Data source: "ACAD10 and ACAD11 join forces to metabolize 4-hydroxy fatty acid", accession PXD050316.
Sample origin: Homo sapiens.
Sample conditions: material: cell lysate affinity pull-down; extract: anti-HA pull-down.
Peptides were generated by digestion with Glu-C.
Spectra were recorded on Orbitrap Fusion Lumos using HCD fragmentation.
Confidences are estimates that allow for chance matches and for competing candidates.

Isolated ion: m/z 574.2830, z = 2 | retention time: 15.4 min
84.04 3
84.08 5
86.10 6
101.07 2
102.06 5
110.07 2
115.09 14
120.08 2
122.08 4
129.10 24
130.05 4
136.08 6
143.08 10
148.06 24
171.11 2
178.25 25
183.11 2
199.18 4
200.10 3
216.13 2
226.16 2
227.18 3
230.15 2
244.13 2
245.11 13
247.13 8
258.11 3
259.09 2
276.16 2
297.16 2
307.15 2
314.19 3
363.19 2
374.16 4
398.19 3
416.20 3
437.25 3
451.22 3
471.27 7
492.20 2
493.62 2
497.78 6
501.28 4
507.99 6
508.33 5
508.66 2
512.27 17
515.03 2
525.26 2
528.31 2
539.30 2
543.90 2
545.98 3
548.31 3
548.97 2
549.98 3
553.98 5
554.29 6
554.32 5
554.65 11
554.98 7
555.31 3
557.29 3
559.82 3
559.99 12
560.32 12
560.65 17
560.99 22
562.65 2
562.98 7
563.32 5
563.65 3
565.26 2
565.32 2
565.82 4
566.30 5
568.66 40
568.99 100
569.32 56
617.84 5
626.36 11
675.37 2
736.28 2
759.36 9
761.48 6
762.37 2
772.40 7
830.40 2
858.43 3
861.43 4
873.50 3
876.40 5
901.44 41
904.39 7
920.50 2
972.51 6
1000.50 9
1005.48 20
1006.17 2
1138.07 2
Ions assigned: 148.06 = y1, 247.13 = y2, 762.37 = y6, 861.43 = y7, 1005.48 = y9, 143.08 = b2, 200.10 = b3, 772.40 = b8, 901.44 = b9, 451.22 = b9++, 1000.50 = b10, 130.05 = y1-H2O, 115.09 = a2, 972.51 = a10, 84.04 = Imm-E-H2O, 102.06 = Imm-E
Peptide candidates: {"AAGSVRTEEVE": "99%"}
Calculated mass: 1146.5517 Da
Precursor mass error: -0.2 ppm
Bond coverage: 7 of 10
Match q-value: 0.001
From protein: G patch domain-containing protein 4 (GPATCH4, Q5T3I0)
Protein's organism: Homo sapiens
Order not shown by the fragments: R6-E8